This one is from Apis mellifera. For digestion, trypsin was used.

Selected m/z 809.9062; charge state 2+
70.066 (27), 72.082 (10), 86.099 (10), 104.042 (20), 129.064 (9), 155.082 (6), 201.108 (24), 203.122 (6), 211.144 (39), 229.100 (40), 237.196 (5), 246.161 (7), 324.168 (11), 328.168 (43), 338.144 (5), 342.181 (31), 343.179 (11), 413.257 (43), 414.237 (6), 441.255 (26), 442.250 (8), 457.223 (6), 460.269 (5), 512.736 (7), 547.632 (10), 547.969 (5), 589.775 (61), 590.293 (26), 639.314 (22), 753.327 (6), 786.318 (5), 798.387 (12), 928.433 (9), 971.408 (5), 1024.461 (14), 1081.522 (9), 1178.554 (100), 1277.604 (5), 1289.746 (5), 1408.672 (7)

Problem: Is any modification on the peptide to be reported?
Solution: None.

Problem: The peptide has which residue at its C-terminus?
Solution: Arginine (R)

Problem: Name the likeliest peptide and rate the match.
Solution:
#1 IPMVPGPEGAYNFAR	99%

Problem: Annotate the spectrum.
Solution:
70.07 → imm. P
72.08 → imm. V
86.10 → imm. L/I
129.06 → int(GA)
155.08 → int(PG)
201.11 → int(PM-CO)
211.14 → b2
229.10 → int(PM)
246.16 → y2
324.17 → b3-H2O
328.17 → int(PMV)
342.18 → b3
343.18 → b3 isotope
413.26 → a4
441.26 → b4
512.74 → y9^2+
589.78 → y11^2+
639.31 → y12^2+
798.39 → y7
1024.46 → y9
1081.52 → y10
1178.55 → y11
1277.60 → y12
1408.67 → y13

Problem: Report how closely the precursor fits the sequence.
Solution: Calculation gives m/z 809.9060, hence an error of +0.3 ppm.

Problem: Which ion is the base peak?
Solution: The peak at m/z 1178.554 comes from y11, that is, the last 11 residues (PGPEGAYNFAR), charge 1+.

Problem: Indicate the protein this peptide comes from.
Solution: Stress response protein NST1 (LOC102656326, A0A7M7L7K1), residues 7 to 21.

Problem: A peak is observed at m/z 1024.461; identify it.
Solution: m/z 1024.461 corresponds to y9, i.e. the last 9 residues (PEGAYNFAR), charge 1+.